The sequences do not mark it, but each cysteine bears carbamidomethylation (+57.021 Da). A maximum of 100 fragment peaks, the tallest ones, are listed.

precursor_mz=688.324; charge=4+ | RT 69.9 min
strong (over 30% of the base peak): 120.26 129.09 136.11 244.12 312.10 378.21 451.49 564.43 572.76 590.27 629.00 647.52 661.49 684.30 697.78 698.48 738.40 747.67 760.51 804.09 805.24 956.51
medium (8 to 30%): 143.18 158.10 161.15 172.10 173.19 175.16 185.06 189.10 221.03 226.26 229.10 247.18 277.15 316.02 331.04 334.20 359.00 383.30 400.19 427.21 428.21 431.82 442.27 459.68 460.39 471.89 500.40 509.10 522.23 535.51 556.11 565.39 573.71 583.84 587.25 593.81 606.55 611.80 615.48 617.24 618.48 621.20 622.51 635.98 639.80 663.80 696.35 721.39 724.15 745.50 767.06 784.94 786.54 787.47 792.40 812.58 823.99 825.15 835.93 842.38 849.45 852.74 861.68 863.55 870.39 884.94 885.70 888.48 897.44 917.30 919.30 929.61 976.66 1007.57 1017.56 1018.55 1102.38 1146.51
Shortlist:
  TSPHSLYDQDLVTFEEGAVAYDHR (prob. 99%)
Share of listed intensity explained: 34%
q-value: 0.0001
Taxon: Methylorubrum extorquens
Measured neutral mass: 2749.267 Da
Order not fixed by the main ion series: T1-S2, P3-Y7, G17-A18
Peak annotations:
y1: 175.16
y2: 312.10
y3: 427.21
y4: 590.27
y5: 661.49
y6: 760.51
y8: 888.48
y9: 1017.56
y10: 1146.51
y11 2+: 647.52
y12 2+: 697.78
y13 2+: 747.67
y14 2+: 804.09
y15 2+: 861.68
b2: 189.10
b7: 786.54
b8 2+: 451.49
b10 2+: 572.76
a2: 161.15
F immonium: 120.26
Y immonium: 136.11
y9 iso1: 1018.55

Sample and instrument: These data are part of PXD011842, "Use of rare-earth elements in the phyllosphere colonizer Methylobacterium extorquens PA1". Taxon: Methylorubrum extorquens PA1. Sample details: strain: PA1; material: bacterial cells; setting: in planta (Arabidopsis thaliana phyllosphere). The peptides result from digestion with trypsin. Recorded with HCD fragmentation (instrument: Orbitrap Fusion). Expect fragment mass errors of up to 0.5 m/z.